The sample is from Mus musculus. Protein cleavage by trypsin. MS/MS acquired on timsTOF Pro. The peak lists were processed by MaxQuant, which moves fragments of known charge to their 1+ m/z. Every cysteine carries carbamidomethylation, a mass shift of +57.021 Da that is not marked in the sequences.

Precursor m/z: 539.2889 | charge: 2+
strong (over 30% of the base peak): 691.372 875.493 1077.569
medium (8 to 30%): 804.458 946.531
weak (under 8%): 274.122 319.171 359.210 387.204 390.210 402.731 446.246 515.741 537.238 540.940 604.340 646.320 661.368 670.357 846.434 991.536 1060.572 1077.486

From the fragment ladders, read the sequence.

With a charge of 2+, the precursor at m/z 539.2889 amounts to 1076.563 Da as a neutral molecule.

y series, reading in from the C-terminus, initial value water plus a proton (19.018):
y 319.171: +300.153 = an unresolved gap
y 390.210: +71.039 = A
y 604.340: +214.130 = possibly L/I + T (order not shown)
y 691.372: +87.032 = S
y 804.458: +113.086 = L/I
y 875.493: +71.035 = A
y 946.531: +71.038 = A
What is left from the last y ion to MH+: 131.04 = M

b series (read from the N-terminus; start 1.007, a proton):
b 274.122: +273.115 = possibly C(+57.02) + L/I, or S + W (order not shown)
b 387.204: +113.082 = L/I
b 846.434: +459.230 = an unresolved gap
Remaining mass between the last b ion and MH+ - H2O: 213.13 = possibly G + R, or N + V (order not shown)

Between the cleavages of b 846.434 and y 319.171, by the precursor mass: 87.03 = S

What the steps support is MAALS[214.130]AS[213.13]; they leave the rest open. Read L as L or I.

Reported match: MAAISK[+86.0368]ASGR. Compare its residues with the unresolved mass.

K[+86.0368] accounts for the 214.130 gap (calc. 214.132).
GR accounts for the 213.13 gap (calc. 213.123).
The whole peptide comes to 1076.565 Da, against 1076.563 measured.

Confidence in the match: highly likely, 90%
What each peak is: {"319.171": "y3", "390.210": "y4", "604.340": "y5", "691.372": "y6", "804.458": "y7", "402.731": "y7++", "875.493": "y8", "946.531": "y9", "274.122": "b3", "387.204": "b4", "846.434": "b8", "670.357": "b6-H2O", "359.210": "a4", "1077.569": "parent"}